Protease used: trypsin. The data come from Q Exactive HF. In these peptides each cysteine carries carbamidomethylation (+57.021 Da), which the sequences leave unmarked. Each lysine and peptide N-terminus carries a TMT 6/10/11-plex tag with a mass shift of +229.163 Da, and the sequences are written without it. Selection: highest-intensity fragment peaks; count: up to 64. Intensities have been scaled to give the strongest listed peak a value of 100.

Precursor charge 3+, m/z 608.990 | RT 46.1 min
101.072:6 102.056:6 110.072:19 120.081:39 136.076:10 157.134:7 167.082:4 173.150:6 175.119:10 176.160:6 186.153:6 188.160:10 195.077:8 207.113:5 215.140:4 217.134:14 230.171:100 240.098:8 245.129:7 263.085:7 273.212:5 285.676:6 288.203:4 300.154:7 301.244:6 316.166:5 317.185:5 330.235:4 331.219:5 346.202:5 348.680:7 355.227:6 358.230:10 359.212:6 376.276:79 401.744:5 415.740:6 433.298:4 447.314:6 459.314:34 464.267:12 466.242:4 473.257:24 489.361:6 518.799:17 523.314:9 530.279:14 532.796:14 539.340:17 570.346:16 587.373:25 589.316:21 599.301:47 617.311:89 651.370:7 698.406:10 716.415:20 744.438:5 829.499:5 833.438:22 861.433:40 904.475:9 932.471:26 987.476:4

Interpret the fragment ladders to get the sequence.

The precursor appears at m/z 608.990 with charge 3+; its neutral mass is 1823.948 Da.

y ladder, starting at 19.018 for water plus a proton, read from the C-terminus:
y1 376.276: +357.258 = K(+229.16)
y2 523.314: +147.038 = M(+15.99)
y3 651.370: +128.056 = Q
Taking the last y ion from MH+ leaves 1173.59 = a gap that this step does not resolve

The b series goes from the N-terminus, and its starting value is a proton (1.007):
b1 358.230: +357.223 = Q with the terminal +229.16
b2 473.257: +115.027 = D
b3 530.279: +57.022 = G
b4 617.311: +87.032 = S
b6 861.433: +244.122 = a gap consistent with F + P, or L/I + M
b7 932.471: +71.038 = A

From b 932.471, y 651.370 and the neutral mass: 242.12 = a gap consistent with E + L/I

What the steps support is QDGS[244.122 Da]A[242.12 Da]QM(+15.99)K; they leave the rest open.

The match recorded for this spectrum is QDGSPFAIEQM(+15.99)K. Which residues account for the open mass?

- PF: calculated 244.121, observed 244.122
- IE: calculated 242.127, observed 242.12
Peptide mass: 1823.949 Da (calculated).

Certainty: high, 90%
Fragment ions: tag ion at 230.171, b4 at 617.311, y1 at 376.276, b4-18 at 599.301, b6 at 861.433, F immonium at 120.081, y2-64 at 459.314, b7 at 932.471, y3-64 at 587.373, b2 at 473.257, a6 at 833.438, a4 at 589.316, y4-64 at 716.415, b3 at 530.279, internal PF-28 at 217.134, b1 at 358.230, a7 at 904.475, y2 at 523.314, internal PF at 245.129, y3 at 651.370, E immonium at 102.056, Q immonium at 101.072, y5-64 at 829.499, internal PFA at 316.166, a1 at 330.235